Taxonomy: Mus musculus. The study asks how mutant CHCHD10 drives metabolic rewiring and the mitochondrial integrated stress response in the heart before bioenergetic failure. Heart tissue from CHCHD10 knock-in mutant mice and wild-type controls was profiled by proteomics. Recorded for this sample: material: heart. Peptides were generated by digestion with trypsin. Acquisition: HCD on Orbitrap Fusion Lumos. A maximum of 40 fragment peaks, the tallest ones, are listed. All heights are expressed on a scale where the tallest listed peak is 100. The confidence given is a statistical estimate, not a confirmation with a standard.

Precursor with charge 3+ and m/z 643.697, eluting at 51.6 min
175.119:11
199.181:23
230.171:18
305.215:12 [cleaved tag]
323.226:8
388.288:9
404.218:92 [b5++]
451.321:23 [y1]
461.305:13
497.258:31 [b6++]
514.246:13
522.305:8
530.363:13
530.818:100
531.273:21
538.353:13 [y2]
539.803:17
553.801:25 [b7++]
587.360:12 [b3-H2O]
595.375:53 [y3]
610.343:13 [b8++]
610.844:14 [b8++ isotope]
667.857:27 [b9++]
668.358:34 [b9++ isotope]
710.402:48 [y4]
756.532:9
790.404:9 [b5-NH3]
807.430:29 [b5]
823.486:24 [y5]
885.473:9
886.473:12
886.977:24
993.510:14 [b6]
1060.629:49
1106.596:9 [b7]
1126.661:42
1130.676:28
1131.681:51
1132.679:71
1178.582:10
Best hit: [+304.2071]-RSGSDWILN[+0.9840]GSK[+304.2071]
Certainty: near certain, 99%
Modifications: a TMTpro tag on the N-terminus, deamidation on N9 and a TMTpro tag on K12 | Explained intensity: 46% | Cleavages seen: 7 of 11 | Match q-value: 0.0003 | From protein: Long-chain specific acyl-CoA dehydrogenase, mitochondrial (Acadl, P51174) | Taxon: Mus musculus | Precursor neutral mass: 1928.069 Da